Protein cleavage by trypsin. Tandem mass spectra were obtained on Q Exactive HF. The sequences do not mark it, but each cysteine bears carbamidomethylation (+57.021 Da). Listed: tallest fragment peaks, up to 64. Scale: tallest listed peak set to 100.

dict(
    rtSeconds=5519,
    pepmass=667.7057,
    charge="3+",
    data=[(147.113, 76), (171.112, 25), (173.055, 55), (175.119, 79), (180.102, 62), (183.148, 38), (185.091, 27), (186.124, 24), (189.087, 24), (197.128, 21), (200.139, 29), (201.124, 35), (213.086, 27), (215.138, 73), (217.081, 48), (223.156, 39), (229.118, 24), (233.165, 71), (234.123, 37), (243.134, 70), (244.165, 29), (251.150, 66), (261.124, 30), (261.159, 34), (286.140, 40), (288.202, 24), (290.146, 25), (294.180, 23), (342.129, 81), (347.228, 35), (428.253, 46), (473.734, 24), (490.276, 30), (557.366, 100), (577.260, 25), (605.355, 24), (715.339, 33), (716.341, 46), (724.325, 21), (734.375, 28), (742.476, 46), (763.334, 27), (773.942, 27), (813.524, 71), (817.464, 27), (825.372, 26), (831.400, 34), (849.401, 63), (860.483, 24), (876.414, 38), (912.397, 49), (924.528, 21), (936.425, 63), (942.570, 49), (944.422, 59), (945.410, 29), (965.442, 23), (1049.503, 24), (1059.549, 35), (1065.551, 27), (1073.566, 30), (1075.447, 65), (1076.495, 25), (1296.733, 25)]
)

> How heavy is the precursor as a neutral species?
The value is 2000.095 Da, the product of (m/z − 1.00728) and 3.

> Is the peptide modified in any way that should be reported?
No, none.

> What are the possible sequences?
DPEIHLSGPLEAGKPITVK
Confidence: almost certain, 99%

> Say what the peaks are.
147.113 y1, 347.228 y3, 557.366 y5, 742.476 y7, 813.524 y8, 942.570 y9, 605.355 y12++, 1296.733 y13, 773.942 y15++, 213.086 b2, 342.129 b3, 849.401 b8, 473.734 b9++, 1059.549 b10, 831.400 b8-H2O, 185.091 a2

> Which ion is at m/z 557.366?
At m/z 557.366 the ion is y5, which denotes the last 5 residues (PITVK), charge 1+.